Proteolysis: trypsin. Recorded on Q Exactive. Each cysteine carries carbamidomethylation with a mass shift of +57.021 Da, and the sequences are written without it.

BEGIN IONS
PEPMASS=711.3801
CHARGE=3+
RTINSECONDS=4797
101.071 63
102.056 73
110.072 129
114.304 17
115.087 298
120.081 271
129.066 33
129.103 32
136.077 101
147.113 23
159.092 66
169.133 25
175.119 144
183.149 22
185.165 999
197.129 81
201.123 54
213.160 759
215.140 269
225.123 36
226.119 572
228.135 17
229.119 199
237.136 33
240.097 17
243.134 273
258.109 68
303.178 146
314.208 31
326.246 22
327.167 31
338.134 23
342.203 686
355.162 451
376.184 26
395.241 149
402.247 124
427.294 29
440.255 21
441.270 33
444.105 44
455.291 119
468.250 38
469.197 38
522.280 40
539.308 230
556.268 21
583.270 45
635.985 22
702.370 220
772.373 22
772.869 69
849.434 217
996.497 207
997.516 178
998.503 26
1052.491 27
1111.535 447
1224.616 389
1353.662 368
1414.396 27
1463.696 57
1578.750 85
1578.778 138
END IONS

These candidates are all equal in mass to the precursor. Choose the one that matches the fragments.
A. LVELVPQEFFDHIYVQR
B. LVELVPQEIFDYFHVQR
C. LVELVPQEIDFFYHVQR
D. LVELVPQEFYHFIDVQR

Option C. Counting the matched b and y ions gives 9 for A, 13 for B, 15 for C and 9 for D.

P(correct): 0.99
Labelled peaks: 101.071: imm(Q); 102.056: imm(E); 110.072: imm(H); 120.081: imm(F); 136.077: imm(Y); 169.133: int(VP-CO); 175.119: y1; 185.165: a2; 197.129: int(VP); 201.123: int(VE-CO); 213.160: b2; 215.140: int(EL-CO); 225.123: int(EL-H2O); 226.119: int(PQ); 228.135: int(VQ); 229.119: int(VE); 237.136: int(HV); 240.097: int(QE-H2O); 243.134: int(EL); 258.109: int(QE); 303.178: y2; 314.208: a3; 342.203: b3; 355.162: int(PQE); 402.247: y3; 427.294: a4; 441.270: int(VELV); 455.291: b4; 522.280: y4-NH3; 539.308: y4; 556.268: y8++; 583.270: int(PQEID); 702.370: y5; 849.434: y6; 996.497: y7; 1111.535: y8; 1224.616: y9; 1353.662: y10; 1463.696: y11-H2O; 1578.778: y12